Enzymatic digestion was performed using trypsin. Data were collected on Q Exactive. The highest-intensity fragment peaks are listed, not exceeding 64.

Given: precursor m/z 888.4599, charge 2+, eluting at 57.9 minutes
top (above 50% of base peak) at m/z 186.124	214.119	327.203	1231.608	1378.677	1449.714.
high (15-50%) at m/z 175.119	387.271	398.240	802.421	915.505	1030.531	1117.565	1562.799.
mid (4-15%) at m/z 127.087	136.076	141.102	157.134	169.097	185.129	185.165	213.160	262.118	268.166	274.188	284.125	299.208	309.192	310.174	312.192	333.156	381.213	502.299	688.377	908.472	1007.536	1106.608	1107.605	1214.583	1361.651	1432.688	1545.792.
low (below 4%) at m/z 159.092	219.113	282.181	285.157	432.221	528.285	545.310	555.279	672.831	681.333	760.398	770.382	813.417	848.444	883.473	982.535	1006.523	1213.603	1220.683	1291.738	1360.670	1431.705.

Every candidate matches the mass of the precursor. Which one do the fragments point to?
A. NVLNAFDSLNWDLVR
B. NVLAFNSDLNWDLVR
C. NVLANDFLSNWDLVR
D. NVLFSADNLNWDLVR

B, which is NVLAFNSDLNWDLVR. Matches among the b and y ions: 12 for A, 17 for B, 12 for C and 11 for D.

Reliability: very high
Matched peaks: 175.119 [y1+] | 274.188 [y2+] | 387.271 [y3+] | 502.299 [y4+] | 688.377 [y5+] | 802.421 [y6+] | 915.505 [y7+] | 1030.531 [y8+] | 1117.565 [y9+] | 1231.608 [y10+] | 1378.677 [y11+] | 1449.714 [y12+] | 1562.799 [y13+] | 214.119 [b2+] | 327.203 [b3+] | 398.240 [b4+] | 545.310 [b5+] | 1213.603 [y10-H2O+] | 1214.583 [y10-NH3+] | 1360.670 [y11-H2O+] | 1361.651 [y11-NH3+] | 681.333 [y11-NH3++] | 1431.705 [y12-H2O+] | 1432.688 [y12-NH3+] | 309.192 [b3-H2O+] | 310.174 [b3-NH3+] | 381.213 [b4-NH3+] | 528.285 [b5-NH3+] | 186.124 [a2+] | 299.208 [a3+] | 157.134 [int(LA-CO)] | 185.129 [int(LA)] | 185.165 [int(VL-CO)] | 213.160 [int(VL)] | 219.113 [int(AF)] | 262.118 [int(FN)] | 333.156 [int(AFN)] | 159.092 [W immonium]